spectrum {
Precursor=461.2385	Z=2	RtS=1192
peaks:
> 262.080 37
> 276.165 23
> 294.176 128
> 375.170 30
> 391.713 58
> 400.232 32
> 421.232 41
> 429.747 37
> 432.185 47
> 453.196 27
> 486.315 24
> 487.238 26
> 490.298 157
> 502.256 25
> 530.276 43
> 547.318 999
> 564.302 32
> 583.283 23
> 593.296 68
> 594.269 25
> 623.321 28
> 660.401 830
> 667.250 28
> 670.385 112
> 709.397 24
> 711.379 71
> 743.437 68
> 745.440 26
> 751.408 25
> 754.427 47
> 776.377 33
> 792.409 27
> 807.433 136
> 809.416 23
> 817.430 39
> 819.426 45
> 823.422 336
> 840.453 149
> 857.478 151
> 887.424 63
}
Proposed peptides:
* NM(ox)LGPVFK (prob. 0.98)
Mods: oxidation on M2; Mass error: -17.9 ppm; Explained intensity: 60%; Bonds covered: 5 of 7; Neutral mass: 920.462 Da; Termini: one end was not made by the enzyme
Identified fragments:
262.080  b2
294.176  y2
375.170  b3
432.185  b4
490.298  y4
547.318  y5
660.401  y6
711.379  b7-CH4SO
743.437  y7-CH4SO
807.433  y7

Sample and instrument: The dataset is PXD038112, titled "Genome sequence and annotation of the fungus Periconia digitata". The sample was obtained from Periconia digitata. The sample: strain: Y3 (CNCM I-4278); material: mycelium. Enzymatic digestion was performed using trypsin. The instrument used was timsTOF Pro.